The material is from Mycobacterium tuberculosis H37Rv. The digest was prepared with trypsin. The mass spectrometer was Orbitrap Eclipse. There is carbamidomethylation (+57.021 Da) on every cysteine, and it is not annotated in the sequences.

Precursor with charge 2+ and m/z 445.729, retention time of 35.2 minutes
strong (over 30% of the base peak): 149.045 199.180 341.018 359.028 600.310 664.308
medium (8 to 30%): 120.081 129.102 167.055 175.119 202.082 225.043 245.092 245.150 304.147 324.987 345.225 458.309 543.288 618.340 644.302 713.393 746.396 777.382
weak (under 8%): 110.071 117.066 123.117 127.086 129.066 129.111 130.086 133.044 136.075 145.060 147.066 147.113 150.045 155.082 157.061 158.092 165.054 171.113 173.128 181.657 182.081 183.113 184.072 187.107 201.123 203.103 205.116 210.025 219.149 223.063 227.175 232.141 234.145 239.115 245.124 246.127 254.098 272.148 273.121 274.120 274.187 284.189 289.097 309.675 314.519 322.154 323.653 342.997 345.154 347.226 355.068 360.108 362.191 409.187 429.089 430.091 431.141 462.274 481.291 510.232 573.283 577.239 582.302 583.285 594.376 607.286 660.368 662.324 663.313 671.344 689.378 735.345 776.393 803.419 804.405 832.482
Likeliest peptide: SGGACIAVR
Estimated probability: 99%
Mods: only the fixed ones
Chemical formula: C35H63N13O12S
Theoretical neutral mass: 889.4440 Da
Explained intensity: 16%
Bonds covered: 8 of 8
From protein: L-cysteine desulfhydrase Cds1 (cds1, O69652)
Location: 2-10
Organism: Mycobacterium tuberculosis
Observed mass: 889.443 Da
Residues the ladder does not order: none
Identified fragments: 117.066: a2, 133.044: C(cam) immonium, 145.060: b2, 158.092: y1-17, 175.119: y1, 184.072: b3-18, 202.082: b3, 245.124: a4, 273.121: b4, 274.187: y2, 309.675: y5(2+), 345.225: y3, 458.309: y4, 618.340: y5, 689.378: y6, 746.396: y7, 803.419: y8
Likely interfering peptide: ILGPTSM(ox)R (2+, m/z 445.74): 227.175: b2, 322.154: y2, 409.187: y3, 510.232: y4, 607.286: y5, 664.308: y6